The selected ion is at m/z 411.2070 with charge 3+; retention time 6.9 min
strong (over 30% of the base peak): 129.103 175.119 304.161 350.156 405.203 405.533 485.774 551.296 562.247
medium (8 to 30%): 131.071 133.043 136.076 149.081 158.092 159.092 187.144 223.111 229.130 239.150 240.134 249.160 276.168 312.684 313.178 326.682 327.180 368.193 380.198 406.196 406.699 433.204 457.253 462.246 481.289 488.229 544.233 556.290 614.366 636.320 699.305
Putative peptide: QKYLHEEER, 99%
PTMs: none
Molecular formula: C53H82N16O18
Theoretical neutral mass: 1230.5993 Da
Share of listed intensity explained: 48%
Cleavages seen: 7 of 8
Measured neutral mass: 1230.599 Da
Order not shown by the fragments: Q1-K2
Peak assignments:
136.076: Imm-Y
158.092: y1-NH3
175.119: y1
239.150: b2-H2O
240.134: b2-NH3
304.161: y2
326.682: b5-H2O++
350.156: y5++
405.203: precursor-H2O+++
405.533: precursor-NH3+++
406.699: y6++
433.204: y3
488.229: y7++
544.233: y4-H2O
562.247: y4
699.305: y5

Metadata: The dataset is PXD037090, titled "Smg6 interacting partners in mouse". This sample is of Mus musculus origin. Sample conditions: material: testis lysate; treatment: control immunoprecipitation with rabbit IgG. The proteins had been digested by trypsin. Setup: LTQ Orbitrap Elite, HCD.